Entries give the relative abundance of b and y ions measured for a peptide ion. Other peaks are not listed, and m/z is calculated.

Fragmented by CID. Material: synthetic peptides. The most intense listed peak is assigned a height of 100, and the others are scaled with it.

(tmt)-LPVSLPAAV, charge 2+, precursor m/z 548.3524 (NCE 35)
357.213 | 74 = y4
739.492 | 100 = b5
753.451 | 3 = y8
907.581 | 6 = b7

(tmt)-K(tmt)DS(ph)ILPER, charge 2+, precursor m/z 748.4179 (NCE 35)
304.162 | 2 = y2
314.195 | 1 = y5^2
401.214 | 35 = y3
514.298 | 13 = y4
548.314 | 3 = b5^2
587.428 | 6 = b1
627.382 | 18 = y5
661.362 | 5 = b7^2
702.455 | 100 = b2
794.381 | 47 = y6
909.408 | 2 = y7
982.537 | 1 = b4
1095.622 | 31 = b5
1321.717 | 9 = b7

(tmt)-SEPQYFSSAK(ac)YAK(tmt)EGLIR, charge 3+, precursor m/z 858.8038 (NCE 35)
317.202 | 5 = b1
401.287 | 1 = y3
446.245 | 24 = b2
458.309 | 17 = y4
508.327 | 3 = y7^2
543.298 | 1 = b3
587.351 | 5 = y5
589.858 | 6 = y8^2
671.356 | 16 = b4
674.911 | 8 = y9^2
710.430 | 4 = y10^2
753.946 | 9 = y11^2
780.383 | 6 = b11^2
797.462 | 10 = y12^2
815.901 | 2 = b12^2
834.419 | 14 = b5
870.996 | 6 = y13^2
944.609 | 7 = y6
952.528 | 14 = y14^2
981.488 | 10 = b6
994.530 | 7 = b13^2
1015.646 | 12 = y7
1016.557 | 9 = y15^2
1059.051 | 33 = b14^2
1065.083 | 100 = y16^2
1068.520 | 5 = b7
1087.562 | 10 = b15^2
1129.605 | 11 = y17^2
1144.104 | 19 = b16^2
1155.552 | 3 = b8
1178.709 | 13 = y8
1200.646 | 30 = b17^2
1226.589 | 5 = b9
1348.815 | 5 = y9
1396.695 | 4 = b10
1419.852 | 3 = y10
1506.884 | 2 = y11
1559.758 | 3 = b11
1593.916 | 4 = y12
1740.985 | 2 = y13

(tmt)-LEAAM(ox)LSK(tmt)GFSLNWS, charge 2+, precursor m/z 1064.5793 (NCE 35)
343.254 | 6 = b1
472.297 | 24 = b2
543.334 | 18 = b3
614.371 | 29 = b4
627.838 | 12 = y9^2
659.894 | 12 = b8^2
688.405 | 6 = b9^2
761.406 | 29 = b5
805.455 | 29 = b11^2
810.378 | 18 = y7
861.997 | 24 = b12^2
874.491 | 18 = b6
919.018 | 82 = b13^2
961.523 | 12 = b7
1012.058 | 100 = b14^2
1167.636 | 18 = y8
1254.668 | 41 = y9
1318.781 | 12 = b8
1367.752 | 12 = y10
1522.870 | 12 = b10
1656.862 | 6 = y13
1722.986 | 6 = b12

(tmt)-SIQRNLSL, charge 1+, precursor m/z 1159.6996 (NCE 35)
430.286 | 14 = b2
558.345 | 32 = b3
602.362 | 9 = y5
714.446 | 64 = b4
730.421 | 13 = y6
828.489 | 30 = b5
843.505 | 11 = y7
941.573 | 30 = b6
1028.605 | 100 = b7

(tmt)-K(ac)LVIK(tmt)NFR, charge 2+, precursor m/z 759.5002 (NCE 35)
322.187 | 5 = y2
397.248 | 1 = y4^2
400.276 | 73 = b1
436.230 | 11 = y3
453.790 | 2 = y5^2
503.324 | 4 = y6^2
513.360 | 53 = b2
541.889 | 14 = b5^2
559.866 | 11 = y7^2
598.910 | 25 = b6^2
612.428 | 55 = b3
672.444 | 35 = b7^2
725.512 | 26 = b4
793.488 | 33 = y4
906.572 | 54 = y5
1005.641 | 59 = y6
1082.770 | 8 = b5
1118.725 | 100 = y7
1196.813 | 9 = b6
1343.881 | 33 = b7

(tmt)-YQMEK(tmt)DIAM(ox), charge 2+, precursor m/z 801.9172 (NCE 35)
393.234 | 4 = b1
521.292 | 4 = b2
569.820 | 5 = b5^2
627.334 | 100 = b6^2
652.333 | 3 = b3
683.876 | 43 = b7^2
719.394 | 66 = b8^2
781.375 | 7 = b4
822.459 | 4 = y5
951.502 | 2 = y6
1082.542 | 3 = y7
1210.601 | 2 = y8
1253.660 | 1 = b6
1366.744 | 1 = b7
1437.781 | 1 = b8

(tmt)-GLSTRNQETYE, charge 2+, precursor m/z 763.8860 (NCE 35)
287.192 | 7 = b1
311.124 | 3 = y2
372.732 | 11 = b5^2
400.276 | 13 = b2
412.171 | 4 = y3
429.753 | 8 = b6^2
487.308 | 12 = b3
493.783 | 16 = b7^2
541.214 | 11 = y4
558.304 | 87 = b8^2
564.252 | 3 = y9^2
588.355 | 9 = b4
608.828 | 11 = b9^2
669.273 | 4 = y5
690.359 | 100 = b10^2
744.457 | 10 = b5
858.500 | 5 = b6
939.417 | 5 = y7
986.558 | 4 = b7
1040.464 | 7 = y8
1115.601 | 14 = b8
1127.496 | 17 = y9
1216.648 | 3 = b9
1240.580 | 6 = y10

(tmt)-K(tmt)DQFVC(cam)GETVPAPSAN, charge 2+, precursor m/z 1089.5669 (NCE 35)
388.183 | 15 = y4
556.273 | 33 = y6
587.428 | 2 = b1
655.341 | 2 = y7
702.455 | 14 = b2
711.876 | 9 = b8^2
756.389 | 1 = y8
762.400 | 23 = b9^2
811.934 | 64 = b10^2
830.514 | 2 = b3
860.461 | 9 = b11^2
895.979 | 67 = b12^2
944.506 | 2 = b13^2
977.582 | 3 = b4
988.022 | 8 = b14^2
1023.540 | 17 = b15^2
1076.651 | 5 = b5
1236.681 | 1 = b6
1293.703 | 1 = b7
1422.745 | 9 = b8
1476.679 | 1 = y14
1523.793 | 10 = b9
1622.861 | 100 = b10
1790.951 | 14 = b12

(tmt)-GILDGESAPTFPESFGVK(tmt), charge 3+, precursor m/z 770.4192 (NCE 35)
376.276 | 67 = y1
383.737 | 1 = y5^2
400.276 | 2 = b2
448.258 | 1 = y6^2
475.344 | 26 = y2
496.784 | 41 = y7^2
513.360 | 9 = b3
532.366 | 59 = y3
570.319 | 18 = y8^2
620.842 | 4 = y9^2
628.387 | 5 = b4
669.369 | 100 = y10^2
679.434 | 20 = y4
685.408 | 15 = b5
704.887 | 19 = y11^2
748.403 | 41 = y12^2
812.925 | 4 = y13^2
814.451 | 10 = b6
841.435 | 5 = y14^2
895.509 | 6 = y6
898.949 | 5 = y15^2
901.483 | 6 = b7
955.491 | 4 = y16^2
972.520 | 85 = b8
992.561 | 71 = y7
1012.033 | 1 = y17^2
1069.573 | 5 = b9
1139.630 | 4 = y8
1170.620 | 8 = b10
1240.677 | 1 = y9
1317.689 | 38 = b11
1337.730 | 6 = y10

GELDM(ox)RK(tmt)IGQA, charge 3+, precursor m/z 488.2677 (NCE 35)
187.071 | 10 = b2
218.114 | 1 = y2
275.135 | 12 = y3
300.155 | 8 = b3
359.663 | 12 = b6^2
373.242 | 3 = y5^2
388.219 | 8 = y4
415.182 | 30 = b4
451.293 | 8 = y6^2
524.810 | 14 = y7^2
538.292 | 16 = b7^2
562.218 | 4 = b5
582.324 | 44 = y8^2
594.834 | 73 = b8^2
623.345 | 10 = b9^2
638.866 | 100 = y9^2
687.374 | 14 = b10^2
718.319 | 1 = b6
745.477 | 3 = y5

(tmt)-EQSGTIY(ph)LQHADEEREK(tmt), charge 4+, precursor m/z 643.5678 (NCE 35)
307.173 | 1 = y5^3
331.213 | 18 = y3^2
359.213 | 5 = b1
369.194 | 1 = y7^3
376.276 | 9 = y1
395.735 | 92 = y4^2
414.881 | 27 = y8^3
460.256 | 47 = y5^2
487.271 | 12 = b2
495.262 | 10 = y10^3
505.318 | 11 = y2
517.769 | 20 = y6^2
553.288 | 75 = y7^2
574.303 | 8 = b3
576.271 | 29 = y11^3
613.966 | 38 = y12^3
621.817 | 100 = y8^2
631.325 | 16 = b4
661.419 | 4 = y3
666.656 | 6 = y14^3
685.847 | 29 = y9^2
689.651 | 8 = b15^3
695.667 | 4 = y15^3
732.373 | 42 = b5
733.848 | 23 = b10^2
738.353 | 6 = y16^3
742.389 | 56 = y10^2
769.366 | 9 = b11^2
790.462 | 2 = y4
826.880 | 51 = b12^2
845.457 | 31 = b6
863.904 | 52 = y11^2
891.401 | 43 = b13^2
919.505 | 4 = y5
920.446 | 9 = y12^2
955.922 | 3 = b14^2
970.969 | 1 = y13^2
999.480 | 1 = y14^2
1034.532 | 2 = y6
1088.486 | 9 = b7
1105.569 | 1 = y7
1201.570 | 4 = b8
1329.629 | 6 = b9